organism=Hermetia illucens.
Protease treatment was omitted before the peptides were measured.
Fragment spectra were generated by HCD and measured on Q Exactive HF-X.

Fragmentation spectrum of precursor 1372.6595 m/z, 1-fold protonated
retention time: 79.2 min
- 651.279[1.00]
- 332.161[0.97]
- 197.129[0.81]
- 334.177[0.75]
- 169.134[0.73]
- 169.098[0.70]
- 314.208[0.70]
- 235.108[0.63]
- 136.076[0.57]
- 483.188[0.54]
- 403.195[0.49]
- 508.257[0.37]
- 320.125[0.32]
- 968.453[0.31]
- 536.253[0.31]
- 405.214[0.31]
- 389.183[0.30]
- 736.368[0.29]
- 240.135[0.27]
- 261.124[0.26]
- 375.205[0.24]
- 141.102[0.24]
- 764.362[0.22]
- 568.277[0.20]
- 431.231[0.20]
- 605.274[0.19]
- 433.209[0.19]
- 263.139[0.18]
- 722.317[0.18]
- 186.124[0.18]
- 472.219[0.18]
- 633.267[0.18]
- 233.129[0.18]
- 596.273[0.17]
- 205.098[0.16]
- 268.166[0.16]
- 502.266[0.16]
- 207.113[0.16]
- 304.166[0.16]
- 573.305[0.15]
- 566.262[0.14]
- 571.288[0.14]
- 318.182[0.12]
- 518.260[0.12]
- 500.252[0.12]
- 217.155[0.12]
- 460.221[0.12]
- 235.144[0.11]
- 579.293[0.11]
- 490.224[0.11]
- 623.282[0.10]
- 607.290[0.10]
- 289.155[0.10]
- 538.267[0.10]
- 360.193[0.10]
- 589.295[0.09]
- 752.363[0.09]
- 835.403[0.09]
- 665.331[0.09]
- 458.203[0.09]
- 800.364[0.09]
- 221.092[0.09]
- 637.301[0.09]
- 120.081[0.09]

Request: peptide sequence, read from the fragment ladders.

The precursor ion at m/z 1372.6595 carries charge 1+, so its neutral mass is 1371.652 Da.

Take water plus a proton (19.018) as the start and read the y series from the C-terminus:
y1 205.098: +186.080 = W
y2 318.182: +113.084 = L/I
y3 433.209: +115.027 = D
y5 637.301: +204.092 = a gap (could be F + G, in either order)
y6 800.364: +163.063 = Y
y8 968.453: +168.089 = a gap (could be A + P, in either order)
Intact peptide (MH+) less the final y ion: 404.21 = a gap, not read here

b series from the N-terminal end, starting value H+ (1.007):
b2 235.108: +234.101 = a gap (could be A + Y, or F + S, or H + P, in either order)
b3 334.177: +99.069 = V
b4 405.214: +71.037 = A
b5 502.266: +97.052 = P
b6 573.305: +71.039 = A
b7 736.368: +163.063 = Y

Combined: <234.101>VAPAY<204.092>DLW. These steps give only the mass of each gap. Each L may be isoleucine.

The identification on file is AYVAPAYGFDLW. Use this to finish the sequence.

AY accounts for the 234.101 gap (calc. 234.100).
GF accounts for the 204.092 gap (calc. 204.090).
Total: 1371.650 Da calculated, 1371.652 Da from the precursor.

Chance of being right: 99%
Ion assignments: 120.081: Imm-F, 136.076: Imm-Y, 205.098: y1, 207.113: a2, 235.108: b2, 240.135: int(APA), 268.166: int(VAP), 318.182: y2, 320.125: int(GFD), 332.161: int(PAY), 334.177: b3, 389.183: int(PAYG), 405.214: b4, 431.231: int(YVAP), 433.209: y3, 483.188: int(YGFD), 502.266: b5, 536.253: int(PAYGF), 573.305: b6, 637.301: y5, 651.279: int(PAYGFD), 736.368: b7, 800.364: y6, 968.453: y8